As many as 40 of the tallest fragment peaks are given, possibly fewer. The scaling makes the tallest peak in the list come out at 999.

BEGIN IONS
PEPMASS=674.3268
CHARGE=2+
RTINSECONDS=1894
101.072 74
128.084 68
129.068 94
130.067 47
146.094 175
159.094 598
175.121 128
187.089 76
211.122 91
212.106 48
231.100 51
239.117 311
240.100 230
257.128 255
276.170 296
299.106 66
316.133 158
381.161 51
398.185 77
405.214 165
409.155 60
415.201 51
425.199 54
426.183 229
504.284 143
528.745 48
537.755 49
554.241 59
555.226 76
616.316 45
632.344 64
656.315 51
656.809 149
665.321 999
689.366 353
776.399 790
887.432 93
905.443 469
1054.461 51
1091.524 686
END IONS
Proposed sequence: QQWESGQVETR, 99%
Calculated mass: 1346.6215 Da; Mass error: +13.0 ppm; Share of listed intensity explained: 84%; Backbone bonds with an ion: 9 of 10; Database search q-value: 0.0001
Identified fragments:
101.072	a1
159.094	W immonium
175.121	y1
231.100	int(ET)
239.117	b2-H2O
240.100	b2-NH3
257.128	b2
276.170	y2
316.133	int(WE)
405.214	y3
425.199	b3-H2O
426.183	b3-NH3
504.284	y4
537.755	y9-NH3²⁺
554.241	b4-H2O
555.226	b4-NH3
632.344	y5
665.321	parent-H2O²⁺
689.366	y6
776.399	y7
887.432	y8-H2O
905.443	y8
1091.524	y9

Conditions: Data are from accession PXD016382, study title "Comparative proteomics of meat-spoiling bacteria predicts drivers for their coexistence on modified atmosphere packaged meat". Recorded for this sample: material: bacterial cells; medium: meat simulation medium; time: exponential growth phase. enzyme=trypsin. Instrument: Q Exactive HF-X, HCD.